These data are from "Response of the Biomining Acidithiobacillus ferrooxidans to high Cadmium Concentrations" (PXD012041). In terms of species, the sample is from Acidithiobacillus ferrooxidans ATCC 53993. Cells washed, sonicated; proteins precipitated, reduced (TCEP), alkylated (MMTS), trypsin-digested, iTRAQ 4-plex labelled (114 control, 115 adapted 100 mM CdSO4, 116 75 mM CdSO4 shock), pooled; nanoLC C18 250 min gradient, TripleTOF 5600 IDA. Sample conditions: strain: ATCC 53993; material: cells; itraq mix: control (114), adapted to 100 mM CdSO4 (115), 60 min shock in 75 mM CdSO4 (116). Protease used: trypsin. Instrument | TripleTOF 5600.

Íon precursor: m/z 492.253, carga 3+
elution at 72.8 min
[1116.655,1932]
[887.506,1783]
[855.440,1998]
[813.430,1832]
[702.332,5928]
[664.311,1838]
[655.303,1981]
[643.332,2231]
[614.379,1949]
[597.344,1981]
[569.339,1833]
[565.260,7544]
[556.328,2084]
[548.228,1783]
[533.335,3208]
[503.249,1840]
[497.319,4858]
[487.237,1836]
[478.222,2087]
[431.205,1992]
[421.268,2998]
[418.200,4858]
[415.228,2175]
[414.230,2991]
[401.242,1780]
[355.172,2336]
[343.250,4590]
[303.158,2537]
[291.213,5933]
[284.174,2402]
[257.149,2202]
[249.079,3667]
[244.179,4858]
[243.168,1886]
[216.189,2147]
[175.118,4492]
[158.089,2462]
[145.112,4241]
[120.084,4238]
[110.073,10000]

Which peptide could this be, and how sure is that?
1. (itraq4)-VVPGFEHFNER - almost certain

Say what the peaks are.
y1 175.118, y3 418.200, y5 702.332, b1 244.179, b2 343.250, b4 497.319, y1-NH3 158.089, imm(H) 110.073, imm(F) 120.084

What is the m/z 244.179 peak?
The annotation at m/z 244.179 is b1, which stands for the first residue (V), charge 1+.

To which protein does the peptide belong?
CbbBc protein (DN052_04180, A0A2W1KSQ0), residues 578 to 588.

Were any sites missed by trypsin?
None present.

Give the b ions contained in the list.
b1, b2 and b4.